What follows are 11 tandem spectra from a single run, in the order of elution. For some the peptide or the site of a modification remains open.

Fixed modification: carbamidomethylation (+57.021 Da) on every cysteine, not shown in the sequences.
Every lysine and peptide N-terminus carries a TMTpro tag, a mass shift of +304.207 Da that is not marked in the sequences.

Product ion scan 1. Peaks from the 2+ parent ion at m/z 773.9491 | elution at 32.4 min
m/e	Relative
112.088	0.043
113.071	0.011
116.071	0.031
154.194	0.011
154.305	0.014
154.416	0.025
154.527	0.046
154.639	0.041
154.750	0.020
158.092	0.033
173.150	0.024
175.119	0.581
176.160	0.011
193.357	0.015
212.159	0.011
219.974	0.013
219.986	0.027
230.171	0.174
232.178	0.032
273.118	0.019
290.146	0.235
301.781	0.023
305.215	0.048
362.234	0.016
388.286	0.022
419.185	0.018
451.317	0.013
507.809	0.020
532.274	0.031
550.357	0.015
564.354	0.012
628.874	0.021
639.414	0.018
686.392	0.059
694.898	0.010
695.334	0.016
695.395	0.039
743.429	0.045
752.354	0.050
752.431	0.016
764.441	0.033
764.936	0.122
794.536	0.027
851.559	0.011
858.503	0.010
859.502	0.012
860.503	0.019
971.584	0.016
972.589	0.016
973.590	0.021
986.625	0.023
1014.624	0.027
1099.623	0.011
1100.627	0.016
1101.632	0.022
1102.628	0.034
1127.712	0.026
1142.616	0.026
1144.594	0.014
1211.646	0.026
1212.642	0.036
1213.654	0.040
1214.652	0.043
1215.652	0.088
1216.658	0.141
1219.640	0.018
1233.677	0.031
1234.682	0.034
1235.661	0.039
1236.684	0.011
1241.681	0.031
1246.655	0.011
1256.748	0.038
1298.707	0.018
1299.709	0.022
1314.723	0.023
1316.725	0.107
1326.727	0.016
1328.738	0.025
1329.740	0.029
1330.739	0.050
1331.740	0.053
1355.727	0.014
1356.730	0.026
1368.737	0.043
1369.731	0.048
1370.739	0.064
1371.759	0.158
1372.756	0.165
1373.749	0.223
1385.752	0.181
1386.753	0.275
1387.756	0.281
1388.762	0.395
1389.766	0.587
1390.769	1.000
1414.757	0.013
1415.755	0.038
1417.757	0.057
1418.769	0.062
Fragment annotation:
175.12: y1
290.15: y2
419.19: y3
532.27: y4
695.33: y5
752.35: y6
362.23: b1
794.54: b2
851.56: b3
1014.62: b4
507.81: b4++
1127.71: b5
564.35: b5++
1256.75: b6
628.87: b6++
1371.76: b7
686.39: b7++
158.09: y1-NH3
273.12: y2-NH3
986.63: a4
764.44: p-H2O++
764.94: p-NH3++
112.09: immonium R-NH3
305.22: cleaved tag
1372.76: b7 isotope
1373.75: b7 2nd isotope
Best candidate: GKGYLEDR with an M+1 precursor 99%

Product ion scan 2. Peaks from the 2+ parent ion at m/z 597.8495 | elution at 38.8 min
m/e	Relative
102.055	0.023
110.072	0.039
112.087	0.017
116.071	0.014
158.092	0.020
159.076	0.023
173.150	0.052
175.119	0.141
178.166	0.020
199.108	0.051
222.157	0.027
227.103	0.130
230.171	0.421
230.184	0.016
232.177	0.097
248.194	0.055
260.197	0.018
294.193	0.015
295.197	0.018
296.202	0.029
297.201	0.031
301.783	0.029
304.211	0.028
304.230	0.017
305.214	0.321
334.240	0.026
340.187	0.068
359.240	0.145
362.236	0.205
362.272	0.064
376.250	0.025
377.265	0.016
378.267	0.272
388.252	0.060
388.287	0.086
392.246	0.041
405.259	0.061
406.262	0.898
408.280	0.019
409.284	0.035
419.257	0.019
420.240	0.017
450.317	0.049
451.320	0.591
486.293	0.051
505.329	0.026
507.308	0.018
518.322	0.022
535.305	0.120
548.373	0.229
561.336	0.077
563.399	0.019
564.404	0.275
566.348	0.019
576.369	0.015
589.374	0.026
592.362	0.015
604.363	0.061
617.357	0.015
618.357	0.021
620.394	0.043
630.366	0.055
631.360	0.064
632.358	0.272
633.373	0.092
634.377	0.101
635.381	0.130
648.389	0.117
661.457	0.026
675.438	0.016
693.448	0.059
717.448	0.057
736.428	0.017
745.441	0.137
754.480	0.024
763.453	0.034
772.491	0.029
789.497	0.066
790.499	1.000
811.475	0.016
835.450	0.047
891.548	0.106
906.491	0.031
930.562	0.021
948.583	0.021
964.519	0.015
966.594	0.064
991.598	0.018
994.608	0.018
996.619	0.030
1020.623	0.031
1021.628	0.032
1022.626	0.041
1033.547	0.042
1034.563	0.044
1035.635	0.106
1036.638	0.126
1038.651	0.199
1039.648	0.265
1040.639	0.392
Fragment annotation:
175.12: y1
359.24: y3
392.25: b1
505.33: b2
592.36: b3
835.45: b6
906.49: b7
158.09: y1-NH3
112.09: immonium R-NH3
305.21: cleaved tag
Best candidate: SISAGDALR with an M+1 precursor 55%; or another sequence or form 45%

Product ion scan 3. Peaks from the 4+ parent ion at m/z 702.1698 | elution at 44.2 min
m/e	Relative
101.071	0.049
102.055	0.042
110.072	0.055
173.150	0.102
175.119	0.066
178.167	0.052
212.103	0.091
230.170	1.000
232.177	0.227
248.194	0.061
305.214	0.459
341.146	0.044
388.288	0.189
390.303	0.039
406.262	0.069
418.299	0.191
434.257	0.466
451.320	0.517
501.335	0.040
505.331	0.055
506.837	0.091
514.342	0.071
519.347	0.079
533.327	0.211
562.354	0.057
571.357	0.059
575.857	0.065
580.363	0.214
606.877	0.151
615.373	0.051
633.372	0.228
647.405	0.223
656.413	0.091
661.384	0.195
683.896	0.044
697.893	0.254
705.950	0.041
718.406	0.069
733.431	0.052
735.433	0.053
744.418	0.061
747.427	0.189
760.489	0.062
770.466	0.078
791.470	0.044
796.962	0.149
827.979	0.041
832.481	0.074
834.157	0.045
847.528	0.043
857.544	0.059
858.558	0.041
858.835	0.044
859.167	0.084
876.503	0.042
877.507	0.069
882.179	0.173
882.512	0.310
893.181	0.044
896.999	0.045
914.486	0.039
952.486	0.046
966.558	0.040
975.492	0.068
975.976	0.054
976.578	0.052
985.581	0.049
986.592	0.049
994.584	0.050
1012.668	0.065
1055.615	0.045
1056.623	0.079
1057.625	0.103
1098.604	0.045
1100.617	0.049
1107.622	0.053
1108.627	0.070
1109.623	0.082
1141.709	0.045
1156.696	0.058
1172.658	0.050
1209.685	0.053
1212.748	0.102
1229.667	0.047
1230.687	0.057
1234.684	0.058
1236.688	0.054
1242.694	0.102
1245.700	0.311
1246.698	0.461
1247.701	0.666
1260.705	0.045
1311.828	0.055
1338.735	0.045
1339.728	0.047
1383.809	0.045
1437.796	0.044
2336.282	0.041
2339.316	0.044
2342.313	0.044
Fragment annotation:
451.32: y1
580.36: y2
1012.67: y3
506.84: y3++
1141.71: y4
571.36: y4++
1212.75: y5
606.88: y5++
656.41: y6++
705.95: y7++
770.47: y8++
827.98: y9++
434.26: b1
533.33: b2
661.38: b3
718.41: b4
575.86: b5++
633.37: b6++
697.89: b7++
747.43: b8++
796.96: b9++
832.48: b10++
897.00: b11++
562.35: y2-H2O
647.41: y6-H2O++
406.26: a1
505.33: a2
101.07: immonium Q
102.06: immonium E
305.21: cleaved tag
Best candidate: EVQGKDEVVAEKEK with an M+1 precursor 99%

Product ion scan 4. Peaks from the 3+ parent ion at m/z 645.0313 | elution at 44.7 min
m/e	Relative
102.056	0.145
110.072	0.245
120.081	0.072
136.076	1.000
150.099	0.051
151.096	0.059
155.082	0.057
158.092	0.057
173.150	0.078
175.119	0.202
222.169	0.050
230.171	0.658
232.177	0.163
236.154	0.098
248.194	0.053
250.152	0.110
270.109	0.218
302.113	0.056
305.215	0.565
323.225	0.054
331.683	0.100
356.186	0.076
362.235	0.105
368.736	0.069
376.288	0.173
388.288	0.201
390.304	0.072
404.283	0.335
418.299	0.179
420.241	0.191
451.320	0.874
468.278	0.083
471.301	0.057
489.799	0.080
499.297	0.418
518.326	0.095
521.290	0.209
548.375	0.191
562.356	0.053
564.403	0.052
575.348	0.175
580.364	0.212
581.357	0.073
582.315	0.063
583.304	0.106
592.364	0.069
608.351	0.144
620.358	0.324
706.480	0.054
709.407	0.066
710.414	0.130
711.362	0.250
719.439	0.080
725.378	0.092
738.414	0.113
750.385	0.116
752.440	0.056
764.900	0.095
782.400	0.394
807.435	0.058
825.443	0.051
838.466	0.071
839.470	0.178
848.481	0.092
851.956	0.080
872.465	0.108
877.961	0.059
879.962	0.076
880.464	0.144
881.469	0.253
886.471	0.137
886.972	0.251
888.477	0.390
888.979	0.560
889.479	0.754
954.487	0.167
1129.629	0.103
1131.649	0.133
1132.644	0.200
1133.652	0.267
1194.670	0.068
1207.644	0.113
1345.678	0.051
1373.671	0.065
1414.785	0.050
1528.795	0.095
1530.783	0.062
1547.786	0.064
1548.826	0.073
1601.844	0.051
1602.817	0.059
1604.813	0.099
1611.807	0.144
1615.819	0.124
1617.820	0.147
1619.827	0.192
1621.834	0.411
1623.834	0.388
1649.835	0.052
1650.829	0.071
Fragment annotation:
451.32: y1
580.36: y2
368.74: y3++
489.80: y5++
1194.67: y7
1528.80: y10
764.90: y10++
404.28: b1
518.33: b2
575.35: b3
738.41: b4
825.44: b5
954.49: b6
562.36: y2-H2O
719.44: y3-NH3
848.48: y4-NH3
807.44: b5-H2O
376.29: a1
710.41: a4
102.06: immonium E
136.08: immonium Y
305.22: cleaved tag
Best candidate: VNGYSEIEREK with an M+1 precursor 99%

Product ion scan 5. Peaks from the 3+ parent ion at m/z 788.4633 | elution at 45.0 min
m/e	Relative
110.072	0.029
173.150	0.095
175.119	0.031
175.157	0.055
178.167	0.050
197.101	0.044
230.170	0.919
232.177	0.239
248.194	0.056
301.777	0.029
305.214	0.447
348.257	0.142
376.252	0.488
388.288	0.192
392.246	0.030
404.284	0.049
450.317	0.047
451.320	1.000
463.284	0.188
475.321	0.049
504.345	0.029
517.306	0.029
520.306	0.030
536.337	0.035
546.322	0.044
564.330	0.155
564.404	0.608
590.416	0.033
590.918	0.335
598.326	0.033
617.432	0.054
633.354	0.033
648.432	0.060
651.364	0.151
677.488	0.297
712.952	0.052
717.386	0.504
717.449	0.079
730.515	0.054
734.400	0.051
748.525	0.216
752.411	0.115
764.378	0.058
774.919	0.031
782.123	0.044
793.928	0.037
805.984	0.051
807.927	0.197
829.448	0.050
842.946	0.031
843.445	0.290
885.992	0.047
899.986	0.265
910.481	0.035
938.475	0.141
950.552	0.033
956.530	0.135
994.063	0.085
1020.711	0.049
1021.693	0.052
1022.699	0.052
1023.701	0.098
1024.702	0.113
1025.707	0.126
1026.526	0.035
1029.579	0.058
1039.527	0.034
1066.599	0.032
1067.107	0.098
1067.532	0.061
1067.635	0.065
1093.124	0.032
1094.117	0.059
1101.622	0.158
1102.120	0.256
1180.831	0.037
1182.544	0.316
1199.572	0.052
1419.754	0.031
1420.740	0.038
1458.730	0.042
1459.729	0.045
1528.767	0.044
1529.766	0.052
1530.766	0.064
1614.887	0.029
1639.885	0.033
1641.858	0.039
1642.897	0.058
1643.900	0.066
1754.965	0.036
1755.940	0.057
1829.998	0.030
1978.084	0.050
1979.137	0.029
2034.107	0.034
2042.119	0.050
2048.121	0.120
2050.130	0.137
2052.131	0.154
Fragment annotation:
451.32: y1
564.40: y2
677.49: y3
748.53: y4
1180.83: y5
590.92: y5++
648.43: y6++
712.95: y7++
805.98: y9++
950.55: y12++
994.06: y13++
376.25: b1
463.28: b2
564.33: b3
651.36: b4
752.41: b5
938.48: b7
1182.54: b9
807.93: b10++
843.45: b11++
899.99: b12++
956.53: b13++
730.52: y4-H2O
546.32: b3-H2O
633.35: b4-H2O
734.40: b5-H2O
348.26: a1
536.34: a3
910.48: a7
782.12: p-H2O+++
504.35: internal-KA
617.43: internal-KAI
305.21: cleaved tag
Best candidate: ASTSTGEEDKAIIK with an M+1 precursor 90%

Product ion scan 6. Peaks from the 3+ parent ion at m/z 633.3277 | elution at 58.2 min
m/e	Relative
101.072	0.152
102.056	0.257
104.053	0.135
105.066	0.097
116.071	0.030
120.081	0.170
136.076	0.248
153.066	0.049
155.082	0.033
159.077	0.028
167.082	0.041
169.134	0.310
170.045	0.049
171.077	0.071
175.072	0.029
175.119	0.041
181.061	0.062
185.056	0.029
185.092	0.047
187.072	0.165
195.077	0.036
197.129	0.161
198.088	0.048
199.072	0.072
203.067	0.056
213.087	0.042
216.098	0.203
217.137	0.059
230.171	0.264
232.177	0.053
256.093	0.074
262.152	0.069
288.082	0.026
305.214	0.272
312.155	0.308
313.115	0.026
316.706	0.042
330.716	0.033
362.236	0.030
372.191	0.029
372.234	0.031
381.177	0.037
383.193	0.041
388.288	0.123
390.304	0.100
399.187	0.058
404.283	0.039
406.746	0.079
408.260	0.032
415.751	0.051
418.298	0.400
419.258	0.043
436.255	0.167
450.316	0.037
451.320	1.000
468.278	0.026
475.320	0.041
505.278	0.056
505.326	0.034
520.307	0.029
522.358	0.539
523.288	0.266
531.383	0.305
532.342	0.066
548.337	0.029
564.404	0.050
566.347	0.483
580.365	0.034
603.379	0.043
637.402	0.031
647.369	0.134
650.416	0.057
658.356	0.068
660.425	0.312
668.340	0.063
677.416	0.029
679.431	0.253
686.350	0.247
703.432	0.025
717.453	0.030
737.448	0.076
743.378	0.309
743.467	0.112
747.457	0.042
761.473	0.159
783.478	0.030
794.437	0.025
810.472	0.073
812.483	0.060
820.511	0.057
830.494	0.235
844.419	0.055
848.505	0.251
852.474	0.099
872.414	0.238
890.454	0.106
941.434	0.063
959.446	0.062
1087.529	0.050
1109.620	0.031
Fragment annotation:
451.32: y1
566.35: y2
679.43: y3
810.47: y4
436.26: b1
523.29: b2
686.35: b3
743.38: b4
872.41: b5
959.45: b6
548.34: y2-H2O
505.28: b2-H2O
668.34: b3-H2O
941.43: b6-H2O
408.26: a1
658.36: a3
844.42: a5
101.07: immonium Q
102.06: immonium E
104.05: immonium M
136.08: immonium Y
305.21: cleaved tag
Best candidate: MSYGESQMLDK with an M+1 precursor 98%

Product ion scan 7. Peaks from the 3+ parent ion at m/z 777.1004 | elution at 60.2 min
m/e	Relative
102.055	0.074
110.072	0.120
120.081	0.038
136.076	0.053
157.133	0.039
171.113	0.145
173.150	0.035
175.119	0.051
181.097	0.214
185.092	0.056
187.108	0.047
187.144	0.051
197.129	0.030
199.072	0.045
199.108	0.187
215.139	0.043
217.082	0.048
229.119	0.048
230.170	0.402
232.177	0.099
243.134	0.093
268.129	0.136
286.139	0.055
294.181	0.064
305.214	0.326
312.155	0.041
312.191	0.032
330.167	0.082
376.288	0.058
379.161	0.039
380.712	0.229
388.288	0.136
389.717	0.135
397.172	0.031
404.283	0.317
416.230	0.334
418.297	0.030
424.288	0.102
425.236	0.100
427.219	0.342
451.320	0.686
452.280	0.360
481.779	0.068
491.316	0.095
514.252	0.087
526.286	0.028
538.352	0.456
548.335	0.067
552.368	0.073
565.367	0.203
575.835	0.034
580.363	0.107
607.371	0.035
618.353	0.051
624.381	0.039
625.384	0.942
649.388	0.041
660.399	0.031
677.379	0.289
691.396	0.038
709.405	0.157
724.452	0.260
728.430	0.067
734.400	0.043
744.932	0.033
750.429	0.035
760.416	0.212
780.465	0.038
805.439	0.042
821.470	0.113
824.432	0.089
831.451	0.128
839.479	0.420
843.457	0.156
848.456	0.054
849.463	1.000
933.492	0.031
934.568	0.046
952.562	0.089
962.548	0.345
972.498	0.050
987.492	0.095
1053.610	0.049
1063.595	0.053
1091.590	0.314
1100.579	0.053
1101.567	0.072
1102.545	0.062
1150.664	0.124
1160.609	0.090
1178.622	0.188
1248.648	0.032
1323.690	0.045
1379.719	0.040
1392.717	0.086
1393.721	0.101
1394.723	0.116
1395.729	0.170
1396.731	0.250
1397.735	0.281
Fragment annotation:
451.32: y1
538.35: y2
625.38: y3
724.45: y4
839.48: y5
952.56: y6
1053.61: y7
1150.66: y8
575.84: y8++
404.28: b1
491.32: b2
548.34: b3
677.38: b4
849.46: b6
962.55: b7
1091.59: b8
1178.62: b9
607.37: y3-H2O
821.47: y5-H2O
760.42: b5-H2O
831.45: b6-H2O
1160.61: b9-H2O
376.29: a1
649.39: a4
1063.60: a8
171.11: internal-PT-CO
181.10: internal-PT-H2O
185.09: internal-SP
187.11: internal-VS
187.14: internal-TI-CO
197.13: internal-TI-H2O
199.07: internal-ES-H2O
199.11: internal-PT
215.14: internal-TI
217.08: internal-ES
229.12: internal-ID
243.13: internal-IE
268.13: internal-SPT-H2O
286.14: internal-SPT
294.18: internal-PTI-H2O
312.16: internal-IES-H2O
312.19: internal-PTI
330.17: internal-IES
427.22: internal-IESP
526.29: internal-PTIDV
102.06: immonium E
305.21: cleaved tag
Best candidate: VSGETAIESPTIDVSSK with an M+1 precursor 99%

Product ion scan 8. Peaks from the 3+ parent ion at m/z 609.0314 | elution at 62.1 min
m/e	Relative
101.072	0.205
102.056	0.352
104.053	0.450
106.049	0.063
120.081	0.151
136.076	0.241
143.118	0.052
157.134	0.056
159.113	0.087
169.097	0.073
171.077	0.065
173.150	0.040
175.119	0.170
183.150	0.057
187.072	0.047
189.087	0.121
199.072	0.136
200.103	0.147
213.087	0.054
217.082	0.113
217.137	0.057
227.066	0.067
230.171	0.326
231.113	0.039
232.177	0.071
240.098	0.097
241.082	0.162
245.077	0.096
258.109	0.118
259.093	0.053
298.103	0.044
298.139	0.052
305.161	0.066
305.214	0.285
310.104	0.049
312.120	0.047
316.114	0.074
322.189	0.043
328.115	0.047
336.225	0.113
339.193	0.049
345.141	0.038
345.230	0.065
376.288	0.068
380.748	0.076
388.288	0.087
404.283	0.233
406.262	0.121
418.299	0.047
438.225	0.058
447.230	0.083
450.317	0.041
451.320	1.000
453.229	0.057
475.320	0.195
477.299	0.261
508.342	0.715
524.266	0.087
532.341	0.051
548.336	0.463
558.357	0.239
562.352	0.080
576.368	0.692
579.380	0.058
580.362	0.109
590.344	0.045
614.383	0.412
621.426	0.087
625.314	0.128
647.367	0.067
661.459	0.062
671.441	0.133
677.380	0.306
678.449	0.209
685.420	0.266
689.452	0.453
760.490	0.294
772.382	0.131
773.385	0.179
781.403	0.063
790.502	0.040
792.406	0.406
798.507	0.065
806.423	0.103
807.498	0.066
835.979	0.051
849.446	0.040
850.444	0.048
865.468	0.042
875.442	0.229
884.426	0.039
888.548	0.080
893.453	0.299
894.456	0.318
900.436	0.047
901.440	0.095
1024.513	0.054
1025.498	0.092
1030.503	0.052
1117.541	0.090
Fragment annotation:
451.32: y1
508.34: y2
621.43: y3
678.45: y4
807.50: y5
404.28: b1
475.32: b2
576.37: b3
689.45: b4
760.49: b5
888.55: b6
558.36: b3-H2O
671.44: b4-H2O
376.29: a1
661.46: a4
298.10: internal-EEG-H2O
316.11: internal-EEG
101.07: immonium Q
102.06: immonium E
305.21: cleaved tag
Best candidate: VATIAQEEGLGK with an M+1 precursor 99%

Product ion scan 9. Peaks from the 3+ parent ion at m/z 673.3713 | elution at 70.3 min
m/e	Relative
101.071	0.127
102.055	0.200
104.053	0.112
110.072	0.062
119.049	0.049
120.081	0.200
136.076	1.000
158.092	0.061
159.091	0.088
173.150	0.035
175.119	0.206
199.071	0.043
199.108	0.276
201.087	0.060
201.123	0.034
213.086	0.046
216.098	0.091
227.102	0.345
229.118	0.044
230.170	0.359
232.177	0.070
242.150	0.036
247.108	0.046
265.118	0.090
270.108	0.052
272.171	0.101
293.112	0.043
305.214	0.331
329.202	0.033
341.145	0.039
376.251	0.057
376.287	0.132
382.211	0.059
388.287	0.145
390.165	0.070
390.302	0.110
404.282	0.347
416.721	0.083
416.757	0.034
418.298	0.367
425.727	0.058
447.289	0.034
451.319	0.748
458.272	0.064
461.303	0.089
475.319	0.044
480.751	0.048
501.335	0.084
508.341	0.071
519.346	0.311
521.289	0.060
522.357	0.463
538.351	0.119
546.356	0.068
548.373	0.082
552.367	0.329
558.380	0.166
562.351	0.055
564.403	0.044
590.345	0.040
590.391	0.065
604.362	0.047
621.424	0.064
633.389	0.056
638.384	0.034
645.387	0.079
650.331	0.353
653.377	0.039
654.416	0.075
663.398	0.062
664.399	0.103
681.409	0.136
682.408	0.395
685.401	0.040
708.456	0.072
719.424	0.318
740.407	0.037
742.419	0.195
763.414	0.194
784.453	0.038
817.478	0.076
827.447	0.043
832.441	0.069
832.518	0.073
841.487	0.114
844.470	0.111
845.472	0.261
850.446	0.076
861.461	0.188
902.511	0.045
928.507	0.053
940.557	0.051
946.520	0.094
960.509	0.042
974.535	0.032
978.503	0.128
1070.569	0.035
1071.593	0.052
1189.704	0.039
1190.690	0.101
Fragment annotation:
451.32: y1
522.36: y2
621.42: y3
708.46: y4
521.29: b2
650.33: b3
763.41: b4
850.45: b5
978.50: b6
832.44: b5-H2O
101.07: immonium Q
102.06: immonium E
104.05: immonium M
305.21: cleaved tag
Best candidate: SEELSQMAESVAK with an M+1 precursor 90%

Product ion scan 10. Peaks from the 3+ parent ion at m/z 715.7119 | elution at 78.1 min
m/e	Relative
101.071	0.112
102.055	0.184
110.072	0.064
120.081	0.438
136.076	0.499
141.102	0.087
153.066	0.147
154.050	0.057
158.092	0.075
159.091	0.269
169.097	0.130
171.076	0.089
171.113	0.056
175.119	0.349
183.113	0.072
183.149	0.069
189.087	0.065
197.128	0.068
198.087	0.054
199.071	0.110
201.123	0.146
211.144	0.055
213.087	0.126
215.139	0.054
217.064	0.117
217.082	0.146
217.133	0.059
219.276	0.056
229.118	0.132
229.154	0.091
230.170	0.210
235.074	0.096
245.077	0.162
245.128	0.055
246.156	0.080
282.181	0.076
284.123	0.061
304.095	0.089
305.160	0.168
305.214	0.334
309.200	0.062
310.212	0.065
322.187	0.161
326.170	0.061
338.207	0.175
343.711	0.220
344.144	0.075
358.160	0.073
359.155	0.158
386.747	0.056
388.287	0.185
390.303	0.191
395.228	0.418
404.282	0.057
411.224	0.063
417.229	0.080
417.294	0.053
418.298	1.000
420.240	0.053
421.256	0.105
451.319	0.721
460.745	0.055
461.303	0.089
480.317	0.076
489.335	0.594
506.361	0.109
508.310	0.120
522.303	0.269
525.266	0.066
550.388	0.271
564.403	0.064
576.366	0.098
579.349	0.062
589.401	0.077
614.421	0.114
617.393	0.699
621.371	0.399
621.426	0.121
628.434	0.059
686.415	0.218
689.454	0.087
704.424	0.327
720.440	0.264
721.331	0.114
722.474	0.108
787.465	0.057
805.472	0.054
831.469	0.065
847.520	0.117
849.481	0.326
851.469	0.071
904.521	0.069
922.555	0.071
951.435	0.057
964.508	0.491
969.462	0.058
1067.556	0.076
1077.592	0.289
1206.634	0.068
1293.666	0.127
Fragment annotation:
175.12: y1
322.19: y2
421.26: y3
522.30: y4
621.37: y5
720.44: y6
849.48: y7
964.51: y8
1077.59: y9
1206.63: y10
1293.67: y11
418.30: b1
489.34: b2
617.39: b3
704.42: b4
158.09: y1-NH3
305.16: y2-NH3
831.47: y7-H2O
686.42: b4-H2O
787.47: b5-CH4SO
390.30: a1
589.40: a3
183.11: internal-VT-H2O
189.09: internal-SE-CO
199.07: internal-SE-H2O
201.12: internal-VT
217.06: internal-SM[Oxidation]-H2O
217.08: internal-SE
229.12: internal-LD
235.07: internal-SM[Oxidation]
245.08: internal-DE
344.14: internal-DEV
358.16: internal-ELD
101.07: immonium Q
102.06: immonium E
120.08: immonium F
305.21: cleaved tag
Best candidate: LAQSM[Oxidation]SELDEVVTVFR with an M+1 precursor 99%

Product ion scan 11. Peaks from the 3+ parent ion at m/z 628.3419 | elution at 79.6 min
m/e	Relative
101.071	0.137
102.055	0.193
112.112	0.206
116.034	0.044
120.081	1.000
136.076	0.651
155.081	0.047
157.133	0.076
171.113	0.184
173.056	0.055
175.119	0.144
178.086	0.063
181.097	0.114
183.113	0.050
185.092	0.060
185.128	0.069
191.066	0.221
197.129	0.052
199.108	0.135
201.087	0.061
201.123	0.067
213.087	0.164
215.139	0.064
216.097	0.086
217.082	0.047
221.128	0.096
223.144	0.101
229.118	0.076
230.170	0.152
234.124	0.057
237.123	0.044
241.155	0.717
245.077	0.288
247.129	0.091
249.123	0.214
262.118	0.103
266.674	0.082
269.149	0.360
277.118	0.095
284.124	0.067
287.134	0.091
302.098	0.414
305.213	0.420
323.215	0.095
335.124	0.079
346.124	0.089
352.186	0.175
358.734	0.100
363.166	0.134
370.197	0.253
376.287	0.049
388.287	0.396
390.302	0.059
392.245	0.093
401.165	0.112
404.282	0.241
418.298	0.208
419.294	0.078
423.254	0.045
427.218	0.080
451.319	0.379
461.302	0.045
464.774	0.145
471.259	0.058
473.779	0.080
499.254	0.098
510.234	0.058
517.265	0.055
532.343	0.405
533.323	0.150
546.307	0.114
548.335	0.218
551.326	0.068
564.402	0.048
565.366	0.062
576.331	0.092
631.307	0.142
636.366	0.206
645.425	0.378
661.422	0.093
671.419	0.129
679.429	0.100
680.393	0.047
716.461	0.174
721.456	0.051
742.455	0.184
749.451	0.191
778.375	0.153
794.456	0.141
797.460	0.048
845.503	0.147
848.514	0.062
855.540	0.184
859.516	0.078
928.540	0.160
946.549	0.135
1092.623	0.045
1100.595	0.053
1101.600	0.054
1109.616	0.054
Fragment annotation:
191.07: y2
404.28: b1
532.34: b2
645.43: b3
716.46: b4
845.50: b5
946.55: b6
1109.62: b7
116.03: y1-H2O
173.06: y2-H2O
928.54: b6-H2O
376.29: a1
101.07: immonium Q
102.06: immonium E
136.08: immonium Y
305.21: cleaved tag
Best candidate: VQLAETYLSQAALGD 99%

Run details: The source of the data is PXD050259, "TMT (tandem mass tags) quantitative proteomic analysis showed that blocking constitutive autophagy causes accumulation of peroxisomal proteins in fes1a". The biological material was derived from Arabidopsis thaliana. Experimental condition: material: seedlings; medium: MS solid medium. Protein digestion was performed with trypsin. Peptides were fragmented with HCD and the spectra were recorded on Q Exactive HF.